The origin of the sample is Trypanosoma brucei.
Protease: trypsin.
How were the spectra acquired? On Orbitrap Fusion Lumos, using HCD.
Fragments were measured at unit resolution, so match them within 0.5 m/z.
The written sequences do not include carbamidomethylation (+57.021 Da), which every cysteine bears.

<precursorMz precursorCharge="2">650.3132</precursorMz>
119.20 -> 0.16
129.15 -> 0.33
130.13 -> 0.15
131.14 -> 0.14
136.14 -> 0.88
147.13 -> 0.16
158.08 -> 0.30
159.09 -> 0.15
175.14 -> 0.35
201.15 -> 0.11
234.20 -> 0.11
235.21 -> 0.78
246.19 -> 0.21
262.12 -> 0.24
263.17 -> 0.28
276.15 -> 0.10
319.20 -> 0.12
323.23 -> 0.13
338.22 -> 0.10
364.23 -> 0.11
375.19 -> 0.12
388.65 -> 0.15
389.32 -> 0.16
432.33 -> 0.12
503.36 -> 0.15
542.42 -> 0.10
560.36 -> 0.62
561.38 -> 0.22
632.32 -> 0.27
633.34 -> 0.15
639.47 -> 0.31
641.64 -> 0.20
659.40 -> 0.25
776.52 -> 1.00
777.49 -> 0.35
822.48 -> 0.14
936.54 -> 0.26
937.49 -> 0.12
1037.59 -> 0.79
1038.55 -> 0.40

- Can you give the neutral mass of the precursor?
  1298.612 Da; that is (m/z − 1.00728) times 2.

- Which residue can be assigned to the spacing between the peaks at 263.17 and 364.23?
  Gap of 101.06 observed, consistent with residue mass 101.05 for threonine (T).

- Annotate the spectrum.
  175.14 → y(1) +R
338.22 → y(2) +Y
776.52 → y(6)
936.54 → y(7) +C
1037.59 → y(8) +T
263.17 → b(2) +YV
364.23 → b(3) +T
158.08 → y(1)-NH3
246.19 → b(2)-NH3
235.21 → a(2)
641.64 → precursor-H2O(2+)
777.49 → y(6)+i
937.49 → y(7)+i
1038.55 → y(8)+i

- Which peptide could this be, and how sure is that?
  - YVTCPNQVYR, probability 0.99

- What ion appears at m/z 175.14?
  The ion y(1) gives the peak at m/z 175.14; it corresponds to the last residue (R), charge 1+.

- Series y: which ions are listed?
  y1, y2, y6, y7 and y8.

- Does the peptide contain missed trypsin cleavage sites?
  None.